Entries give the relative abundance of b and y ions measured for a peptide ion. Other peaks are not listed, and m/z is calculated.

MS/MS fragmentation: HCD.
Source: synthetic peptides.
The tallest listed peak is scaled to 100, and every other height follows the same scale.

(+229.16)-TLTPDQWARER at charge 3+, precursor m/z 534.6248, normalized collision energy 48
1. '175.119': 79.0 = y1
2. '230.635': 1.0 = y3^2
3. '266.154': 3.0 = y4^2
4. '304.162': 21.0 = y2
5. '331.218': 100.0 = b1
6. '359.193': 4.0 = y5^2
7. '423.222': 19.0 = y6^2
8. '444.302': 74.0 = b2
9. '460.263': 1.0 = y3
10. '480.736': 1.0 = y7^2
11. '529.262': 5.0 = y8^2
12. '531.300': 5.0 = y4
13. '545.350': 46.0 = b3
14. '717.379': 2.0 = y5
15. '757.429': 12.0 = b5
16. '845.438': 2.0 = y6
17. '1057.517': 1.0 = y8

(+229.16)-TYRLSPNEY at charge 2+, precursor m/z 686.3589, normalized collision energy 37
1. '182.081': 45.9 = y1
2. '311.124': 5.4 = y2
3. '331.218': 62.2 = b1
4. '382.237': 10.8 = b4^2
5. '425.167': 10.8 = y3
6. '425.753': 48.7 = b5^2
7. '474.279': 13.5 = b6^2
8. '494.281': 59.5 = b2
9. '522.219': 72.9 = y4
10. '531.301': 94.6 = b7^2
11. '595.822': 100.0 = b8^2
12. '609.251': 18.9 = y5
13. '650.382': 32.4 = b3
14. '763.466': 8.1 = b4
15. '850.498': 24.3 = b5
16. '878.437': 18.9 = y7
17. '947.551': 5.4 = b6
18. '1041.500': 29.7 = y8
19. '1061.594': 21.6 = b7

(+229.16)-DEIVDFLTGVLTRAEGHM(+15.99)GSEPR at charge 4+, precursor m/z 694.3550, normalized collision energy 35
1. '175.119': 7.0 = y1
2. '272.172': 49.0 = y2
3. '345.197': 6.0 = b1
4. '346.655': 1.0 = y6^2
5. '401.214': 6.0 = y3
6. '443.695': 3.0 = y8^2
7. '474.240': 17.0 = b2
8. '545.268': 11.0 = y5
9. '571.949': 8.0 = y16^3
10. '587.324': 46.0 = b3
11. '672.310': 4.0 = y12^2
12. '686.392': 18.0 = b4
13. '692.303': 4.0 = y6
14. '728.852': 17.0 = y13^2
15. '778.386': 8.0 = y14^2
16. '801.419': 100.0 = b5
17. '806.897': 31.0 = y15^2
18. '857.420': 49.0 = y16^2
19. '913.963': 8.0 = y17^2
20. '945.015': 6.0 = b15^2
21. '948.488': 45.0 = b6
22. '973.525': 7.0 = b16^2
23. '1045.010': 4.0 = y19^2
24. '1061.572': 7.0 = b7

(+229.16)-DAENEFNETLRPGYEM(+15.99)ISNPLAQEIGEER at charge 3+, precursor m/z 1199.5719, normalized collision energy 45
1. '175.119': 90.0 = y1
2. '304.162': 53.0 = y2
3. '345.197': 100.0 = b1
4. '416.234': 43.0 = b2
5. '490.226': 20.0 = y4
6. '545.277': 53.0 = b3
7. '603.310': 42.0 = y5
8. '659.320': 53.0 = b4
9. '732.352': 13.0 = y6
10. '774.878': 11.0 = b11^2
11. '788.362': 94.0 = b5
12. '860.411': 12.0 = y7
13. '931.448': 26.0 = y8
14. '935.431': 36.0 = b6
15. '997.968': 20.0 = b15^2
16. '1044.532': 7.0 = y9
17. '1049.474': 27.0 = b7
18. '1141.585': 38.0 = y10
19. '1178.516': 15.0 = b8
20. '1255.628': 11.0 = y11
21. '1279.564': 8.0 = b9
22. '1342.660': 8.0 = y12

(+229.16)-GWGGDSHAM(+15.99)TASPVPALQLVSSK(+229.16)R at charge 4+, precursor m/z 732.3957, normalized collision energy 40
1. '175.119': 14.0 = y1
2. '287.192': 6.0 = b1
3. '403.258': 1.0 = y5^2
4. '443.280': 2.0 = y10^3
5. '459.800': 2.0 = y6^2
6. '463.720': 45.0 = b7^2
7. '473.271': 6.0 = b2
8. '499.238': 35.0 = b8^2
9. '523.830': 3.0 = y7^2
10. '530.292': 3.0 = b3
11. '532.377': 1.0 = y2
12. '572.756': 15.0 = b9^2
13. '580.372': 6.0 = y8^2
14. '587.314': 5.0 = b4
15. '615.890': 4.0 = y9^2
16. '619.409': 3.0 = y3
17. '623.280': 4.0 = b10^2
18. '658.798': 5.0 = b11^2
19. '664.417': 100.0 = y10^2
20. '702.341': 75.0 = b5
21. '706.441': 12.0 = y4
22. '713.951': 7.0 = y11^2
23. '762.477': 30.0 = y12^2
24. '789.373': 69.0 = b6
25. '800.375': 5.0 = b14^2
26. '805.509': 12.0 = y5
27. '805.993': 16.0 = y13^2
28. '841.512': 10.0 = y14^2
29. '892.036': 6.0 = y15^2
30. '918.593': 11.0 = y6
31. '926.432': 11.0 = b7
32. '997.469': 5.0 = b8
33. '1001.072': 2.0 = y17^2
34. '1046.652': 13.0 = y7
35. '1159.736': 7.0 = y8
36. '1230.773': 7.0 = y9
37. '1327.826': 55.0 = y10
38. '1426.894': 3.0 = y11
39. '1523.947': 6.0 = y12
40. '1610.979': 2.0 = y13

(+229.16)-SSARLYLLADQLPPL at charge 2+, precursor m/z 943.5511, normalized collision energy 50
1. '229.155': 100.0 = y2
2. '317.202': 8.0 = b1
3. '326.207': 16.0 = y3
4. '404.234': 8.0 = b2
5. '475.271': 7.0 = b3
6. '510.806': 3.0 = b7^2
7. '567.350': 2.0 = y5
8. '602.866': 1.0 = b9^2
9. '631.372': 3.0 = b4
10. '660.380': 3.0 = b10^2
11. '907.520': 1.0 = b6
12. '1020.604': 2.0 = b7
13. '1319.752': 3.0 = b10

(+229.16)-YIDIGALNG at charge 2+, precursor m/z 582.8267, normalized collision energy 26
1. '190.082': 15.0 = y2
2. '303.166': 4.0 = y3
3. '506.318': 2.0 = b2
4. '621.345': 12.0 = b3
5. '734.429': 9.0 = b4
6. '791.450': 34.0 = b5
7. '862.487': 100.0 = b6
8. '975.571': 36.0 = b7